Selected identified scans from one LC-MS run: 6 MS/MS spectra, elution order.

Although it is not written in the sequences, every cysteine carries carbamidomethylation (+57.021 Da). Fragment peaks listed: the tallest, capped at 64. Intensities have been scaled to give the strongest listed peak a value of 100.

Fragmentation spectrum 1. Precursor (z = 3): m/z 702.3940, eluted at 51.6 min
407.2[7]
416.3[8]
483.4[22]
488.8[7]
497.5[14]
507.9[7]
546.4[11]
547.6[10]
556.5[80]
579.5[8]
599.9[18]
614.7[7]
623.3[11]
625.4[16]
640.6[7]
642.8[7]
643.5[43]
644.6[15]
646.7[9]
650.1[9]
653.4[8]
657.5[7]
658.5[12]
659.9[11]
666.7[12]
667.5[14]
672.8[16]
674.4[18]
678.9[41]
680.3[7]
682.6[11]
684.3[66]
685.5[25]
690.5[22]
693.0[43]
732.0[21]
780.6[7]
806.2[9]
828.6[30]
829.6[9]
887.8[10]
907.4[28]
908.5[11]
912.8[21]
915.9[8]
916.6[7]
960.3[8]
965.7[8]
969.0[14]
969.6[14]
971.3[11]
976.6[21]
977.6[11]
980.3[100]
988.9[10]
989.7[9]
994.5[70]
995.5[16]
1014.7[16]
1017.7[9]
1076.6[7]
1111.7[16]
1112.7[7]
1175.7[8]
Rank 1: APIGRPSPMSPWGKPTLGKK 99%
Mods: none | Protein: Large ribosomal subunit protein uL2 (rplB, A6QJ89) | Protein positions: 239-258 | Observed mass: 2104.160 Da | Order taken from the database: G4-R5, P6-M9, G13-K14, T16-L17, G18-K19
Assigned peaks:
  488.8 b10-H2O^2+
  507.9 y9^2+
  546.4 y5 or b11^2+
  556.5 y10^2+
  599.9 y11^2+
  625.4 y6-H2O
  643.5 y6
  644.6 y6 M+1
  646.7 y18^3+
  678.9 y19^3+
  732.0 b14^2+
  780.6 b15^2+
  806.2 y15^2+
  828.6 y8
  829.6 y8 M+1
  887.8 b17^2+
  907.4 b9
  908.5 b9 M+1
  912.8 y17^2+
  969.0 y18^2+
  976.6 b10-H2O
  977.6 b10-H2O M+1
  980.3 b19^2+
  994.5 b10
  995.5 b10 M+1
  1014.7 y9
  1017.7 y19^2+
  1111.7 y10
  1112.7 y10 M+1

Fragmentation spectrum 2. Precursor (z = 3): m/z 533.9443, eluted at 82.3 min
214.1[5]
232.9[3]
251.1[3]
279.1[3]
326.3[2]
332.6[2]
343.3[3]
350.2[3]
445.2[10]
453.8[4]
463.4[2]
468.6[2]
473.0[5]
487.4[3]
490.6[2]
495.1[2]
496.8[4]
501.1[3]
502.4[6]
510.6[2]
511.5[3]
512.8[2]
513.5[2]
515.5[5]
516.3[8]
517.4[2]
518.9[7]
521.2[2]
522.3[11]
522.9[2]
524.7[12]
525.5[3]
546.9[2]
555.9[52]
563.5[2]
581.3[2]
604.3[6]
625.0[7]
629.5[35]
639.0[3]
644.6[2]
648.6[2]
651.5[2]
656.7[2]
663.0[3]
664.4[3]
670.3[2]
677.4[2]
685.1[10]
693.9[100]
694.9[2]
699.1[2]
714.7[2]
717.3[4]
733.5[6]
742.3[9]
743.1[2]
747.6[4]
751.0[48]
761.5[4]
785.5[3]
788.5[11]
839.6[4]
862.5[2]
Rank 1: VNEFGFIETPYRK 99%
Mods: none | Protein: DNA-directed RNA polymerase subunit beta (rpoB, A6QEJ4) | Protein positions: 536-548 | Observed mass: 1598.811 Da | Order taken from the database: G5-F6, I7-E8, T9-K13
Assigned peaks:
  214.1 b2
  343.3 b3
  445.2 y7-NH3^2+ or y7-H2O^2+
  453.8 y7^2+
  555.9 y9^2+
  629.5 y10^2+
  664.4 y5
  685.1 y11-H2O^2+
  693.9 y11^2+
  742.3 y12-NH3^2+ or y12-H2O^2+
  751.0 y12^2+

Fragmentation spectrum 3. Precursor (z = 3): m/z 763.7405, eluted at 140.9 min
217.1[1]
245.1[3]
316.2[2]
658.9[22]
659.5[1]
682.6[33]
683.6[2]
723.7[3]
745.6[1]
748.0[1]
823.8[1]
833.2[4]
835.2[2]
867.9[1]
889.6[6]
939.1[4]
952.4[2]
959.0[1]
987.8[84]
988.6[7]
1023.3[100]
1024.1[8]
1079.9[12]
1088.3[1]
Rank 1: MIAPVLEELAADYEGKADILK 90%
Mods: none | Observed mass: 2288.200 Da | Order taken from the database: E7-K21
Assigned peaks:
  245.1 b2
  316.2 b3
  658.9 y18^3+
  682.6 y19^3+
  833.2 y15^2+
  889.6 y16^2+
  939.1 y17^2+
  987.8 y18^2+
  1023.3 y19^2+
  1079.9 y20^2+

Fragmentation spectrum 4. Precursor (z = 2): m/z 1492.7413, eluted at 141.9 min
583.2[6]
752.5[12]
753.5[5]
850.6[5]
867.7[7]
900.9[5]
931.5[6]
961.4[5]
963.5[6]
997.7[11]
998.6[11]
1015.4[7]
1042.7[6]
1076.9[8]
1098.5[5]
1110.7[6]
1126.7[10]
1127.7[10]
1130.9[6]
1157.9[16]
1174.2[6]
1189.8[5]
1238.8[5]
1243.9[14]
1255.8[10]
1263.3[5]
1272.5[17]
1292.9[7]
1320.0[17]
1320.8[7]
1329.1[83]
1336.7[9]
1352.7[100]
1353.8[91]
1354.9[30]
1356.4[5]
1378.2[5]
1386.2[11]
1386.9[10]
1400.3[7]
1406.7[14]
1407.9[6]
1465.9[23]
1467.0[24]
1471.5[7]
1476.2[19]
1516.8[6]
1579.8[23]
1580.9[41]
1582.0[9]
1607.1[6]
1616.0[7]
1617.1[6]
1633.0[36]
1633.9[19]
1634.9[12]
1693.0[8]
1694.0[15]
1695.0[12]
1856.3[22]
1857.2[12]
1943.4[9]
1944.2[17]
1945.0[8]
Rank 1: TLDIGGDKELSYLNLPEEMNPFLGYR 90%
Mods: none | Observed mass: 2983.468 Da | Order taken from the database: T1-L10, S11-Y12, M19-N20, P21-R26
Assigned peaks:
  752.5 y6
  753.5 y6 M+1
  997.7 y8
  1042.7 b10
  1126.7 y9
  1238.8 y10-NH3
  1255.8 y10
  1292.9 b12
  1352.7 y11
  1353.8 y11 M+1
  1465.9 y12
  1467.0 y12 M+1
  1579.8 y13
  1616.0 b15-NH3
  1617.1 b15-NH3 M+1
  1633.0 b15
  1633.9 b15 M+1
  1693.0 y14

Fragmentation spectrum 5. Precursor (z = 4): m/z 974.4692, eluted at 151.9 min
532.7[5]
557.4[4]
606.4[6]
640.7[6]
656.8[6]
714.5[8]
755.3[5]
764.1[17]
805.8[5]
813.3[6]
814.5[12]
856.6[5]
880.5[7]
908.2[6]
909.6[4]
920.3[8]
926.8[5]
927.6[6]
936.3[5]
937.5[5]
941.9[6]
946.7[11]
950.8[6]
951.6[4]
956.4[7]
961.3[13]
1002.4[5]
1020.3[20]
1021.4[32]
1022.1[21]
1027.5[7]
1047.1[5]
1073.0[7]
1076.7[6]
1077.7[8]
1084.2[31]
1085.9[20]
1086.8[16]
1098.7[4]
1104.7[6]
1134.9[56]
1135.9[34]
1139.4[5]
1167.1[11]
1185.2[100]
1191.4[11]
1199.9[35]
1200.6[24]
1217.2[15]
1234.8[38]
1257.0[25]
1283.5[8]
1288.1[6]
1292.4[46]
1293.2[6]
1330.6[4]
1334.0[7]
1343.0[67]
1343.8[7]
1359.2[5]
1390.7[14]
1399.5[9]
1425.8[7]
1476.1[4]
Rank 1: IKNENANAATALTDVTTQFVTIFESMDNEYMKER 90%
Mods: none | Observed mass: 3893.848 Da | Order taken from the database: I1-T10, T17-Q18, V20-R34
Assigned peaks:
  606.4 b12^2+
  656.8 b13^2+
  714.5 b14^2+
  764.1 b15^2+
  814.5 b16^2+
  920.3 b18-H2O^2+
  946.7 y15^2+
  1002.4 b19^2+
  1020.3 y16^2+
  1027.5 b10
  1084.2 y17^2+ or y8
  1098.7 b11
  1134.9 y18^2+
  1185.2 y19^2+
  1234.8 y20^2+
  1283.5 y21-NH3^2+ or y21-H2O^2+
  1292.4 y21^2+
  1343.0 y22^2+
  1399.5 y23^2+

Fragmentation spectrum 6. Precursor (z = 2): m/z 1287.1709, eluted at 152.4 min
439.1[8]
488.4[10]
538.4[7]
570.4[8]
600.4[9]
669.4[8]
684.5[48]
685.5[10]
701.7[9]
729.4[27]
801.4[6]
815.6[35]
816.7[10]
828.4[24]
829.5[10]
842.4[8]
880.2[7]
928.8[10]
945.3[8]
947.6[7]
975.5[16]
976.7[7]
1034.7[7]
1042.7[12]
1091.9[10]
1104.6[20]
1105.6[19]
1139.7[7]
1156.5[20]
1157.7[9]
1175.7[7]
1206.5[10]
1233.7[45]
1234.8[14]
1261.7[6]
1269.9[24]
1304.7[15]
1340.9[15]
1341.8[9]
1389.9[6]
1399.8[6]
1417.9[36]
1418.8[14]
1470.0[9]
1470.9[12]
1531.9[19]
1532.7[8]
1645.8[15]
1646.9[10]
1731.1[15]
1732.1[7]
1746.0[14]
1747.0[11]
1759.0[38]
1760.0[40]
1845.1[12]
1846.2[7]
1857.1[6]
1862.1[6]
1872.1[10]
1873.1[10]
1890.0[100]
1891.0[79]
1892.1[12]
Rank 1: SGRDALEVFEEAINNIMPVLEVK 99%
Mods: none | Protein: Small ribosomal subunit protein uS7 (rpsG, A6QEJ8) | Protein positions: 54-76 | Observed mass: 2572.327 Da | Order taken from the database: S1-L6, P18-V19, L20-K23
Assigned peaks:
  488.4 y4
  570.4 y5-NH3
  600.4 b6
  684.5 y6
  685.5 y6 M+1
  729.4 b7
  815.6 y7
  816.7 y7 M+1
  828.4 b8
  829.5 b8 M+1
  880.2 b16^2+
  928.8 y8
  947.6 a9
  975.5 b9
  976.7 b9 M+1
  1042.7 y9
  1104.6 b10
  1139.7 y10-NH3
  1156.5 y10
  1157.7 y10 M+1
  1233.7 b11
  1234.8 b11 M+1
  1269.9 y11
  1304.7 b12
  1340.9 y12
  1341.8 y12 M+1
  1389.9 a13
  1399.8 b13-H2O
  1417.9 b13
  1418.8 b13 M+1
  1470.0 y13
  1531.9 b14
  1645.8 b15
  1646.9 b15 M+1
  1746.0 y15
  1747.0 y15 M+1
  1759.0 b16
  1760.0 b16 M+1
  1845.1 y16
  1846.2 y16 M+1
  1862.1 a17
  1872.1 b17-H2O
  1873.1 b17-H2O M+1
  1890.0 b17
  1891.0 b17 M+1

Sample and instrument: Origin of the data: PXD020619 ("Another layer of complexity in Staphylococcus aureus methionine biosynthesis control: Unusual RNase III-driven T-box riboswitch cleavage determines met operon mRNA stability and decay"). organism=Staphylococcus aureus subsp. aureus str. Newman. Digestion of the proteins employed trypsin. How were the ions fragmented? By CID. Low-resolution MS/MS; allow 0.5 m/z on fragment masses.